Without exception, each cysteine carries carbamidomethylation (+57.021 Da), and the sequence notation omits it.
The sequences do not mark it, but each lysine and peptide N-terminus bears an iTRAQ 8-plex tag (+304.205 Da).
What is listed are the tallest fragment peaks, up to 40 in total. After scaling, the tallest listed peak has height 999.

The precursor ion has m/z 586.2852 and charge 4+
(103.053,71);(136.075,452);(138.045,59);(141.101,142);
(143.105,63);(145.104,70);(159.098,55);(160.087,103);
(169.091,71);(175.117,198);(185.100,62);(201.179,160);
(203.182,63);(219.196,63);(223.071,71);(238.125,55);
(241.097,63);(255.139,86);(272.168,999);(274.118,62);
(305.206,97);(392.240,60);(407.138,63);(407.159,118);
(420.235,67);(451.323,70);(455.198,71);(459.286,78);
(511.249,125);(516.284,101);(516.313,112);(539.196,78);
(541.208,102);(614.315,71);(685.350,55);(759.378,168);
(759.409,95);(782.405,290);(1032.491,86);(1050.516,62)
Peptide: PGGAGDFGSYFSLPALNDPR (very likely)
Modified residues: only the fixed ones
Chemical formula: C99[13C]7H156N27[15N]O32
Monoisotopic mass: 2341.1646 Da
Intensity explained: 62%
Source protein: Aconitate hydratase (Ahy_Scaffold1g107159, A0A444WUR2)
Residues: 18-37
Taxon: Arachis hypogaea
Order not fixed by the main ion series: P1-G2, A4-D6, F7-S9, Y10-L13, L16-D18
Peak annotations:
| m/z | ion |
|---|---|
| 272.168 | y2 |
| 136.075 | Imm-Y |
| 782.405 | y7 |
| 175.117 | y1 |
| 141.101 | internal-PA-CO |
| 511.249 | internal-YFSL |
| 516.313 | b3 |
| 305.206 | whole tag |
| 759.409 | b6 |
| 255.139 | y2-NH3 |
| 1032.491 | b9-H2O |
| 459.286 | b2 |
| 169.091 | internal-PA |
| 614.315 | y5 |
| 1050.516 | b9 |
| 185.100 | y3-H2O++ |
| 685.350 | y6 |

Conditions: Derived from Arachis hypogaea. Enzyme used for proteolysis: trypsin. The data come from TripleTOF 5600.